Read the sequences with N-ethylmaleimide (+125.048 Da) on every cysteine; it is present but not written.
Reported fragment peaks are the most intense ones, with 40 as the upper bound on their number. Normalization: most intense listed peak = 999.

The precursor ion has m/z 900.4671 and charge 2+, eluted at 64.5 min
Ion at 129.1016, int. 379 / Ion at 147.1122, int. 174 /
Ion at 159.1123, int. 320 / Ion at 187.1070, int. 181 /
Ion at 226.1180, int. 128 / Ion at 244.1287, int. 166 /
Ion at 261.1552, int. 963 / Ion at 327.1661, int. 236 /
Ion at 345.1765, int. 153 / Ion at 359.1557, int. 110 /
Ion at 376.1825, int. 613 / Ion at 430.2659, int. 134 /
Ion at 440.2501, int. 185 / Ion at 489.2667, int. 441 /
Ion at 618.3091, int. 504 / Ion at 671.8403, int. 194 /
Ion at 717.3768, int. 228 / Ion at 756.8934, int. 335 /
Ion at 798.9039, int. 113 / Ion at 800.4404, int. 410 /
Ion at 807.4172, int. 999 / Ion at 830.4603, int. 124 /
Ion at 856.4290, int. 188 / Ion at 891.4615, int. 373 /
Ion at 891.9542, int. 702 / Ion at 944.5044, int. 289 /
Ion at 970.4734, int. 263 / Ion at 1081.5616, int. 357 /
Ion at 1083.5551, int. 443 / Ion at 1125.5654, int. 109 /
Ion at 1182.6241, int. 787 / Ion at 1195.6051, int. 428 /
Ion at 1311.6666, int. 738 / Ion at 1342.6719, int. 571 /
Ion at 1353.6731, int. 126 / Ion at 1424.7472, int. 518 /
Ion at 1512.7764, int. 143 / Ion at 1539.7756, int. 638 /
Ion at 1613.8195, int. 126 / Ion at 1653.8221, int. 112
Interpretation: SVTGLFNHNLVEIDNK
Confidence: almost certain, 99%
Other contenders: none close
Modified residues: none | Molecular formula: C79H126N22O26 | Precursor error: -1.0 ppm | Intensity explained: 94% | Bond coverage: 14 of 15 | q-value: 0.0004 | Precursor neutral mass: 1798.920 Da | Residues the ladder does not order: S1-V2
Peak labels: 147.1122 y1; 261.1552 y2; 376.1825 y3; 489.2667 y4; 618.3091 y5; 717.3768 y6; 830.4603 y7; 944.5044 y8; 1081.5616 y9; 1195.6051 y10; 1342.6719 y11; 671.8403 y11^2; 1512.7764 y13; 756.8934 y13^2; 1613.8195 y14; 807.4172 y14^2; 187.1070 b2; 345.1765 b4; 856.4290 b8; 970.4734 b9; 1083.5551 b10; 1182.6241 b11; 1311.6666 b12; 1424.7472 b13; 1539.7756 b14; 1653.8221 b15; 129.1016 y1-H2O; 244.1287 y2-NH3; 359.1557 y3-NH3; 798.9039 y14-NH3^2; 327.1661 b4-H2O; 440.2501 b5-H2O; 159.1123 a2; 891.4615 prec-H2O^2; 891.9542 prec-NH3^2

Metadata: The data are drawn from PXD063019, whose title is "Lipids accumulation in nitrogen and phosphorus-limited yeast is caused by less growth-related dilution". The study's record names Yarrowia lipolytica and Rhodotorula toruloides. The study tests whether lipid accumulation in nitrogen- or phosphorus-limited oleaginous yeasts comes from higher lipid biosynthetic flux or from less dilution by growth, using 13C-glucose tracing and quantitative proteomics in Rhodotorula toruloides and Yarrowia lipolytica. These runs are label-free, absolute-quantification proteomics of R. toruloides lysate spiked with the UPS2 standard and fractionated by reverse-phase HPLC. Sample conditions: strain: IFO0880; material: cells; method: label-free data-dependent acquisition, Orbitrap Fusion Lumos. The peptides result from digestion with trypsin. Which fragmentation method? HCD.